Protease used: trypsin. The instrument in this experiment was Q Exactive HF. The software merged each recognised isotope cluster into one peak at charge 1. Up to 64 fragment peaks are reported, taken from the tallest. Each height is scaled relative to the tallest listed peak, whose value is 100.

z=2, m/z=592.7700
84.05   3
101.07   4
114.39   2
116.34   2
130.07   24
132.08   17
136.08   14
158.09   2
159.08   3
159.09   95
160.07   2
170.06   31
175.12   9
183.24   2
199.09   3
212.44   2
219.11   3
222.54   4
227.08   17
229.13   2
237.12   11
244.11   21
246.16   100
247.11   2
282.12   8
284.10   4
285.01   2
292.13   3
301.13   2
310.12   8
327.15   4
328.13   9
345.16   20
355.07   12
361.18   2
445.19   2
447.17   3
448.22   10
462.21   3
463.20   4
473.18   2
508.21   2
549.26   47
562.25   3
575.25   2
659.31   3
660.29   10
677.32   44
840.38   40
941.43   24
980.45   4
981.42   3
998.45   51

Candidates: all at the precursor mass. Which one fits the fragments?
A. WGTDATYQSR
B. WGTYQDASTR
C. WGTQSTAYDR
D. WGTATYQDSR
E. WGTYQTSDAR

WGTYQTSDAR, labeled E.

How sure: very strong, 99%
Labelled peaks: y(1) at 175.12 | y(2) at 246.16 | y(3) at 361.18 | y(4) at 448.22 | y(5) at 549.26 | y(6) at 677.32 | y(7) at 840.38 | y(8) at 941.43 | y(9) at 998.45 | b(2) at 244.11 | b(3) at 345.16 | b(4) at 508.21 | y(1)-NH3 at 158.09 | y(2)-NH3 at 229.13 | y(6)-H2O at 659.31 | y(6)-NH3 at 660.29 | y(8)-H2O^2 at 462.21 | y(9)-H2O at 980.45 | y(9)-NH3 at 981.42 | b(3)-H2O at 327.15 | int(GT) at 159.08 | int(YQ) at 292.13 | immonium Q-NH3 at 84.05 | immonium Q at 101.07 | immonium Y at 136.08 | immonium W at 159.09